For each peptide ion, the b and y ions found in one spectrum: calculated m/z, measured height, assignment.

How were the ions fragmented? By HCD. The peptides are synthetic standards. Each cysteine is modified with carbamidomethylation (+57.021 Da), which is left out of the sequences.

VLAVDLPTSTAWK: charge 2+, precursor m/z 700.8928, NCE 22
147.113,0.040 y1; 213.160,0.630 b2; 284.197,0.610 b3; 333.192,0.040 y2
383.265,0.240 b4; 404.229,0.030 y3; 498.292,0.210 b5; 505.277,0.020 y4
559.298,0.030 y10 2+; 592.309,0.020 y5; 594.817,0.140 y11 2+; 611.376,0.280 b6
651.359,0.090 y12 2+; 693.357,0.030 y6; 790.409,1.000 y7; 903.493,0.220 y8
1018.520,0.820 y9; 1068.594,0.010 b11; 1117.589,0.360 y10; 1188.626,0.630 y11
1254.673,0.010 b12; 1301.710,0.020 y12

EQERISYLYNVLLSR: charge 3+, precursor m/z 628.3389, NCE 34
175.119,0.150 y1; 258.108,0.030 b2; 262.151,0.150 y2; 372.188,0.020 b6 2+
375.235,0.430 y3; 453.719,0.040 b7 2+; 488.319,1.000 y4; 510.261,0.030 b8 2+
543.252,0.060 b4; 587.388,0.400 y5; 591.793,0.010 b9 2+; 656.336,0.030 b5
698.349,0.030 b11 2+; 701.430,0.780 y6; 743.368,0.140 b6; 748.933,0.020 y12 2+
813.454,0.070 y13 2+; 864.494,0.470 y7; 906.432,0.460 b7; 977.578,0.060 y8
1019.516,0.480 b8; 1140.641,0.020 y9; 1182.579,0.120 b9; 1296.622,0.090 b10
1395.690,0.010 b11

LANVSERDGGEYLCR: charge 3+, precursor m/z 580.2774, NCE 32
175.119,0.040 y1; 185.128,0.160 b2; 299.171,0.100 b3; 335.150,0.020 y2
398.240,0.010 b4; 448.234,0.040 y3; 563.259,0.060 y9 2+; 611.297,0.060 y4
627.780,0.060 y10 2+; 671.296,0.640 y11 2+; 720.830,0.280 y12 2+; 777.852,1.000 y13 2+
797.361,0.020 y6; 813.370,0.580 y14 2+; 854.383,0.090 y7; 969.409,0.030 y8

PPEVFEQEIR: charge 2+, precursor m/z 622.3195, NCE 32
175.119,0.180 y1; 195.113,0.090 b2; 288.203,0.390 y2; 324.155,0.150 b3
411.211,0.020 y6 2+; 417.246,0.050 y3; 423.224,0.110 b4; 545.304,0.220 y4
570.292,0.060 b5; 573.793,1.000 y9 2+; 674.347,0.280 y5; 699.335,0.050 b6
821.415,0.760 y6; 827.393,0.060 b7; 920.484,0.740 y7; 956.436,0.170 b8
1049.526,0.530 y8; 1069.520,0.020 b9; 1146.579,0.900 y9

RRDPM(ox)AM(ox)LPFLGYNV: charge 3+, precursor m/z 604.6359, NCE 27
118.086,0.060 y1; 232.129,0.250 y2; 395.193,0.020 y3; 428.236,0.050 b3
502.244,0.080 b8 2+; 624.305,0.430 b10 2+; 680.847,0.500 b11 2+; 709.358,1.000 b12 2+
790.889,0.580 b13 2+; 847.911,0.280 b14 2+

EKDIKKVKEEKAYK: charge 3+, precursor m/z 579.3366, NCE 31
147.113,0.220 y1; 310.176,0.090 y2; 373.172,0.100 b3; 381.213,0.060 y3
448.248,0.150 y7 2+; 485.308,0.100 b8 2+; 497.782,0.090 y8 2+; 509.308,0.050 y4
561.830,0.180 y9 2+; 614.351,0.050 b5; 625.877,0.250 y10 2+; 638.351,0.070 y5
682.419,0.300 y11 2+; 713.917,0.080 b12 2+; 739.932,1.000 y12 2+; 742.446,0.050 b6
767.393,0.260 y6; 795.448,0.410 b13 2+; 803.980,0.070 y13 2+; 841.514,0.050 b7
895.488,0.140 y7; 994.557,0.080 y8

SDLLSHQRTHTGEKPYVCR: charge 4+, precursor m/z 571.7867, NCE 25
203.066,0.125 b2; 316.150,0.375 b3; 347.671,0.500 y5 2+; 544.607,0.250 y13 3+
590.294,0.250 y14 3+; 619.304,1.000 y15 3+; 656.999,0.875 y16 3+; 694.334,0.250 y5
694.694,0.625 y17 3+; 795.903,0.250 b14 2+

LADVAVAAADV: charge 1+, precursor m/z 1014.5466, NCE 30
185.128,0.070 b2; 233.113,0.060 y2; 300.155,0.450 b3; 304.150,0.070 y3
399.224,0.350 b4; 446.225,0.040 y5; 470.261,1.000 b5; 545.293,0.070 y6
569.329,0.470 b6; 640.366,0.360 b7; 711.404,0.220 b8; 782.441,0.060 b9
897.468,0.020 b10

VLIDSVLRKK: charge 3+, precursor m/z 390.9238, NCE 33
147.113,0.090 y1; 213.160,0.120 b2; 275.208,0.040 y2; 322.234,0.020 y5 2+
365.750,0.180 y6 2+; 423.264,0.220 y7 2+; 431.309,0.070 y3; 479.806,0.220 y8 2+
536.348,0.090 y9 2+; 544.393,0.290 y4; 643.461,0.140 y5; 730.493,0.610 y6
845.520,1.000 y7; 958.604,0.060 y8

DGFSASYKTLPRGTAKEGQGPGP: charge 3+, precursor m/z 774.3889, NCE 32
116.071,0.237 y1; 173.056,0.105 b2; 173.092,0.184 y2; 270.145,0.631 y3
320.124,0.184 b3; 327.166,0.316 y4; 407.156,0.132 b4; 478.193,0.079 b5
512.246,0.079 y6; 565.225,0.053 b6; 626.326,0.132 y13 2+; 662.338,0.132 b12 2+
682.868,0.158 y14 2+; 733.392,0.342 y15 2+; 769.384,0.079 y8; 797.439,0.290 y16 2+
840.939,0.053 b16 2+; 878.971,0.395 y17 2+; 905.460,0.079 b17 2+; 922.487,1.000 y18 2+
933.971,0.079 b18 2+; 958.005,0.684 y19 2+; 998.000,0.184 b19 2+; 998.490,0.237 y11
1001.521,0.869 y20 2+; 1026.511,0.211 b20 2+; 1103.566,0.079 y22 2+; 1251.644,0.079 y13

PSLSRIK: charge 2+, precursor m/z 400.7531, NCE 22
147.113,0.180 y1; 185.092,0.310 b2; 260.197,0.040 y2; 271.158,0.010 b5 2+
298.176,0.030 b3; 308.711,0.030 y5 2+; 327.700,0.050 b6 2+; 352.227,0.100 y6 2+
416.298,0.020 y3; 503.330,0.260 y4; 541.309,0.050 b5; 616.414,0.620 y5
654.393,0.110 b6; 703.446,1.000 y6

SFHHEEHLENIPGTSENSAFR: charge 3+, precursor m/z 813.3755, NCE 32
175.119,0.030 y1; 322.187,0.010 y2; 372.167,0.100 b3; 393.224,0.010 y3
452.688,0.160 b7 2+; 480.257,0.020 y4; 509.226,0.160 b4; 533.252,0.220 y10 2+
573.752,0.230 b9 2+; 594.299,0.060 y5; 630.773,0.640 b10 2+; 638.268,0.050 b5
687.315,0.100 b11 2+; 723.342,0.040 y6; 767.311,0.060 b6; 810.374,0.080 y7
904.370,0.110 b7; 911.422,0.050 y8; 968.443,0.160 y9; 1017.454,0.040 b8
1033.980,0.010 y18 2+; 1065.496,1.000 y10; 1146.496,0.030 b9; 1178.580,0.020 y11
1260.539,0.070 b10; 1292.623,0.040 y12; 1373.623,0.040 b11; 1421.666,0.020 y13